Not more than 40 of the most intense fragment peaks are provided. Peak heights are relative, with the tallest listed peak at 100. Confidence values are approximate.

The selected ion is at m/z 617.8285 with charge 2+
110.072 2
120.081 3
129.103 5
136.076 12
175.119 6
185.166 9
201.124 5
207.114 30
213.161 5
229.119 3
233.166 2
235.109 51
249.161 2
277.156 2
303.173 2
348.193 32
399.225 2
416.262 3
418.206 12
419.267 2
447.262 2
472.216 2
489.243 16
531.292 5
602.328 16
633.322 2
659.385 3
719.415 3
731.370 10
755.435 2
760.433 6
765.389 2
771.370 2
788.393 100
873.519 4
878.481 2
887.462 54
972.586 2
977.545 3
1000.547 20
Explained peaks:
175.119  y1 +R
418.206  y4 +GGE
489.243  y5 +A
602.328  y6 +I
731.370  y7 +E
788.393  y8 +G
887.462  y9 +V
1000.547  y10 +L
235.109  b2 +AY
348.193  b3 +L
447.262  b4 +V
633.322  b6 +GE
472.216  y5-NH3
771.370  y8-NH3
207.114  a2
419.267  a4
185.166  int. LV-CO
213.161  int. LV
249.161  int. YL-CO
277.156  int. YL
399.225  int. LVGE
136.076  Imm-Y
Hits:
* AYLVGEIAGGER - confident
Chemical formula: C54H87N15O18
Calculated monoisotopic mass: 1233.6354 Da
Error: +5.7 ppm
Backbone bonds with an ion: 8 of 11
From protein: Phosphoribosylformylglycinamidine cyclo-ligase (purM, A0A1M6IVA6)
Observed mass: 1233.642 Da

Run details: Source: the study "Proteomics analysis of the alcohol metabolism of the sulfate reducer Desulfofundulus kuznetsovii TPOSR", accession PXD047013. The sample originates from Desulfofundulus sp. TPOSR. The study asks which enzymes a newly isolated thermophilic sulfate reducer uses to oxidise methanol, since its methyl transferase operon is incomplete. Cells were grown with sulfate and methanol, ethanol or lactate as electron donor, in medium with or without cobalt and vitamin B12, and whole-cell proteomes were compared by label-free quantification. Recorded for this sample: strain: TPOSR (DSM 110707); genome: GCF_011393055.1; material: cells; treatment: lactate (20 mM) as electron donor; time: mid-exponential phase. Enzyme: trypsin. Instrument: Orbitrap Exploris 480 (fragmentation by HCD).